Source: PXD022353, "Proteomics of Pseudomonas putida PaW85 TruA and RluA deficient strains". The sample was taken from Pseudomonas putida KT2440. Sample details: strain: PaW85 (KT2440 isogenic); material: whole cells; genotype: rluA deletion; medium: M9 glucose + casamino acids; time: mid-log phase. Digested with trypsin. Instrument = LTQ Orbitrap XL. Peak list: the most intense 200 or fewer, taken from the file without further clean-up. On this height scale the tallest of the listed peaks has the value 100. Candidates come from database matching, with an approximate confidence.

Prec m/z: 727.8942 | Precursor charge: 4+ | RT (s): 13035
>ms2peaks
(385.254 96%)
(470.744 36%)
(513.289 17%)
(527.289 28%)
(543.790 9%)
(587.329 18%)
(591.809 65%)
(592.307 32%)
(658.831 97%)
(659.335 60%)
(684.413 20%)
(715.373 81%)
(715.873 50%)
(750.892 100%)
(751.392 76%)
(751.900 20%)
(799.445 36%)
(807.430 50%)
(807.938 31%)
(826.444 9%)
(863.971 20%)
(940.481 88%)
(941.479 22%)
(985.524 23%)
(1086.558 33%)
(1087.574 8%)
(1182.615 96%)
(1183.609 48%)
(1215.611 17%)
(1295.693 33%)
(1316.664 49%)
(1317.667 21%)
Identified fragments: 385.254: y3 | 470.744: b8²⁺ | 527.289: b9²⁺ | 543.790: y9²⁺ | 591.809: b10²⁺ | 592.307: b10²⁺ 13C | 658.831: y11²⁺ | 659.335: y11²⁺ 13C | 684.413: y6 | 715.373: y12²⁺ | 715.873: y12²⁺ 13C | 750.892: y13²⁺ | 751.392: y13²⁺ 13C | 751.900: y13²⁺ 13C2 | 799.445: y7 | 807.430: y14²⁺ | 807.938: y14²⁺ 13C | 826.444: b7 | 863.971: y15²⁺ | 940.481: b8 | 941.479: b8 13C | 985.524: y8 | 1086.558: y9 | 1182.615: b10 | 1183.609: b10 13C | 1215.611: y10 | 1295.693: b11 | 1316.664: y11 | 1317.667: y11 13C
Possible sequences:
* IADRIEQNLELLAITETWDNGKPIR	0.50
* IADRIEQNLEILAITETWDNGKPIR	0.50
Neutral mass: 2907.548 Da